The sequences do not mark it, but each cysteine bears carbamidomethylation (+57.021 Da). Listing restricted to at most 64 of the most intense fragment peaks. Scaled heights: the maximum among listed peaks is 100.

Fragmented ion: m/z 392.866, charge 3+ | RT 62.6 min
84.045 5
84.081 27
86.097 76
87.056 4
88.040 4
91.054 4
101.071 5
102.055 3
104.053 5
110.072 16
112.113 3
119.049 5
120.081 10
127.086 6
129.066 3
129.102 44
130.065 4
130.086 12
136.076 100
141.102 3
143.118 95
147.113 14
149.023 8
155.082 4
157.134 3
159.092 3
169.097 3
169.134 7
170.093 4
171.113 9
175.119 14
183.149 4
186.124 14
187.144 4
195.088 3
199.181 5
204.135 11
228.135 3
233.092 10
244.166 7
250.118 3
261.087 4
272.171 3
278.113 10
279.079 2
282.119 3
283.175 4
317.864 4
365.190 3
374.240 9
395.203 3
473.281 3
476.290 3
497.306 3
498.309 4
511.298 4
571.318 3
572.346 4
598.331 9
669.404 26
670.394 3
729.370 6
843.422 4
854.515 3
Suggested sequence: GIYNMSHGIGK
Estimated confidence: high, 99%
Alternatives: none
Formula: C51H81N15O15S | Calculated mass: 1175.5757 Da | Intensity explained: 71% | Bonds covered: 8 of 10 | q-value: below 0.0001 | Precursor neutral mass: 1175.576 Da | Order taken from the database: G1-I2, G8-I9
Interpreted peaks:
imm(K-NH3) 84.081
imm(L/I) 86.097
imm(N) 87.056
imm(M) 104.053
imm(H) 110.072
y1-H2O 129.102
y1-NH3 130.086
imm(Y) 136.076
a2 143.118
y1 147.113
b2 171.113
y2-H2O 186.124
int(HG) 195.088
y2 204.135
int(GIG) 228.135
int(YN-CO) 250.118
int(YN) 278.113
int(SHG) 282.119
y7^2 365.190
y4 374.240
int(SHGI) 395.203
y5 511.298
y6 598.331
y7 729.370
y8 843.422

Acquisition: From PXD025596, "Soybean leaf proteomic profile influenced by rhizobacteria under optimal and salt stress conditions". Species: Glycine max. Leaf protein extracted with a plant total protein kit after methanol/acetone washes, tryptic digestion, shotgun LC-MS/MS on Orbitrap, Mascot search against soybean RefSeq. Sample conditions: material: leaf; setting: growth chamber, vermiculite; time: 28 days after planting. Cleaved with trypsin. The instrument used was Q Exactive HF.